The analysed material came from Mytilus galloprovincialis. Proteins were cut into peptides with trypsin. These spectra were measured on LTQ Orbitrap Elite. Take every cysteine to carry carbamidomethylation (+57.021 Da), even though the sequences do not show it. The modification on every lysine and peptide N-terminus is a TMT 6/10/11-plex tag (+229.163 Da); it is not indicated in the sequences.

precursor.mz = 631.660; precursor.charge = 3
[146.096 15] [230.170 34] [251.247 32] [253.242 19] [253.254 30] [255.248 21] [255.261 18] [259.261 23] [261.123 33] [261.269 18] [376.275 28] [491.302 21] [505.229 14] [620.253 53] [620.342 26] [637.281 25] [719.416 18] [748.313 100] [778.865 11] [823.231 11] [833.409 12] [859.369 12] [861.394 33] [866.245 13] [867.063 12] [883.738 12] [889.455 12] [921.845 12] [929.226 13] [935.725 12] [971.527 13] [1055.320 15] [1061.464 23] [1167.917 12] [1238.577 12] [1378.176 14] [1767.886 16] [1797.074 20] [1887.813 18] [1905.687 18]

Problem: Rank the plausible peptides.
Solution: DCDQIAELVEDK [very strong]

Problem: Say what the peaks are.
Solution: y1 +K = 376.275, y2 +D = 491.302, y3 +E = 620.342, y4 +V = 719.416, b2 +DC = 505.229, b3 +D = 620.253, b4 +Q = 748.313, b5 +I = 861.394, b7 +AE = 1061.464, intact tag = 230.170

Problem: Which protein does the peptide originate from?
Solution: G domain-containing protein (MGAL_10B044204, A0A8B6F405), residues 191 to 202.

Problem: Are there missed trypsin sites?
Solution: No missed cleavages.